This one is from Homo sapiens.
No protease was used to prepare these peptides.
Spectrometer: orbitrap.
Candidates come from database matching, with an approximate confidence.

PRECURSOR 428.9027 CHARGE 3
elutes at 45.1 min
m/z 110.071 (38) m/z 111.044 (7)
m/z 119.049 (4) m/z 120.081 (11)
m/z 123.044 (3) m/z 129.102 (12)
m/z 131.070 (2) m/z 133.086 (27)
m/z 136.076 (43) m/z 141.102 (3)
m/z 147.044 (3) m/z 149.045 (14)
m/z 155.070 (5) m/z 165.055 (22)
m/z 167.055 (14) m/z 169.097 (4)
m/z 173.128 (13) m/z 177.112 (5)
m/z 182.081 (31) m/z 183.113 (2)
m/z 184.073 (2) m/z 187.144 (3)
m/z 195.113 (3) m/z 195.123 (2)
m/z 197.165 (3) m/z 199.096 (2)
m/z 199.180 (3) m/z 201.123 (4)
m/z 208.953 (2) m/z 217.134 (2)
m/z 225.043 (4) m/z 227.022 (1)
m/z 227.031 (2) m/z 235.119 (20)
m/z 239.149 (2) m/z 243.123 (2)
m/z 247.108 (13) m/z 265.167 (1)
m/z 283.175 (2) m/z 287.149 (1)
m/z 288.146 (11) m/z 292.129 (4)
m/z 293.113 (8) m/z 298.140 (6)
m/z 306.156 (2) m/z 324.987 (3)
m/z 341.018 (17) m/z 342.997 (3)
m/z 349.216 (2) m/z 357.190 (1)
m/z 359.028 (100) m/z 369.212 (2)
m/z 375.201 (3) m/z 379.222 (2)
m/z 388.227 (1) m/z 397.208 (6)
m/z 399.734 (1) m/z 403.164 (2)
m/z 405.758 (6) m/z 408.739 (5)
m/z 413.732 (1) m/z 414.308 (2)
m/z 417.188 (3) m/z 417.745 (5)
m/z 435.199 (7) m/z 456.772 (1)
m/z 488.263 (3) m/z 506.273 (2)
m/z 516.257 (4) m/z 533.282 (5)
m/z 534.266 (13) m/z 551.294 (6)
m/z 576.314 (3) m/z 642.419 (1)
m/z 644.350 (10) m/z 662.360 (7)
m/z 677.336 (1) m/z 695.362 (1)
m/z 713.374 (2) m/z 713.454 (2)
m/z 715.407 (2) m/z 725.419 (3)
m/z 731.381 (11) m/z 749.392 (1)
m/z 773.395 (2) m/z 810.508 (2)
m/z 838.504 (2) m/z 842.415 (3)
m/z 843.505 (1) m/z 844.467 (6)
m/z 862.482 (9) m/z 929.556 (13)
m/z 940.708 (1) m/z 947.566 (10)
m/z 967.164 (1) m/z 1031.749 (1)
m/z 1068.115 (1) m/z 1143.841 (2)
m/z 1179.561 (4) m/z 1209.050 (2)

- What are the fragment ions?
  {"182.081": "y(1) +Y", "235.119": "b(2) +HP", "306.156": "b(3) +A", "435.199": "b(4) +E", "534.266": "b(5) +V", "662.360": "b(6) +K", "749.392": "b(7) +S", "375.201": "b(7)++", "862.482": "b(8) +L", "292.129": "y(2)-H2O", "293.113": "y(2)-NH3", "288.146": "b(3)-H2O", "417.188": "b(4)-H2O", "516.257": "b(5)-H2O", "644.350": "b(6)-H2O", "731.381": "b(7)-H2O", "844.467": "b(8)-H2O", "506.273": "a(5)", "298.140": "int. PAE", "397.208": "int. PAEV", "110.071": "imm H", "136.076": "imm Y"}

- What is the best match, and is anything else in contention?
  HPAEVKSLIQY
How sure: very high, 99%
Close rivals: none in contention

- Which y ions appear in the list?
  y1.

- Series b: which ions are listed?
  b2, b3, b4, b5, b6, b7 and b8.

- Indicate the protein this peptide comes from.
  Spatacsin (SPG11, Q96JI7), residues 1384 to 1394.

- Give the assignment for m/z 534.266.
  m/z 534.266 = b(5); the first 5 residues (HPAEV), charge 1+.